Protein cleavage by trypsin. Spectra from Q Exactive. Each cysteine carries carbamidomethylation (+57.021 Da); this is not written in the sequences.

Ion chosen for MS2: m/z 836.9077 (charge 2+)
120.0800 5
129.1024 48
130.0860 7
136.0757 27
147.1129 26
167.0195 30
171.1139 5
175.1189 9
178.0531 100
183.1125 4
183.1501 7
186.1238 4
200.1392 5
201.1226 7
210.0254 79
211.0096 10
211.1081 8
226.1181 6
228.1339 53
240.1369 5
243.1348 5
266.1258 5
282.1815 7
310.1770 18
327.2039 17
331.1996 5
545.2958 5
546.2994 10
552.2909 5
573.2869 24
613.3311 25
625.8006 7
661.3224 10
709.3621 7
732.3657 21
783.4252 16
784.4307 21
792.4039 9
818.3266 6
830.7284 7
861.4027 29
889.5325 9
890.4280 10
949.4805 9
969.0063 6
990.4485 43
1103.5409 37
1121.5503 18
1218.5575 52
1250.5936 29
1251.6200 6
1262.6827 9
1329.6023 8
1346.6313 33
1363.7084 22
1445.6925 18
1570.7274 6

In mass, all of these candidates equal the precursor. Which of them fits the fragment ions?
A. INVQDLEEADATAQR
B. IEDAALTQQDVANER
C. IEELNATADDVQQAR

Best fit: A
Matched b and y ions stand at 12 for A, 3 for B and 2 for C.

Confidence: 99%
Ion assignments: y1 = 175.1189, a2 = 200.1392, b2-NH3 = 211.1081, b2 = 228.1339, b3-NH3 = 310.1770, b3 = 327.2039, y5 = 546.2994, y6 = 661.3224, y7 = 732.3657, y8 = 861.4027, y9 = 990.4485, y10 = 1103.5409, y11 = 1218.5575, y12-NH3 = 1329.6023, y12 = 1346.6313, y13 = 1445.6925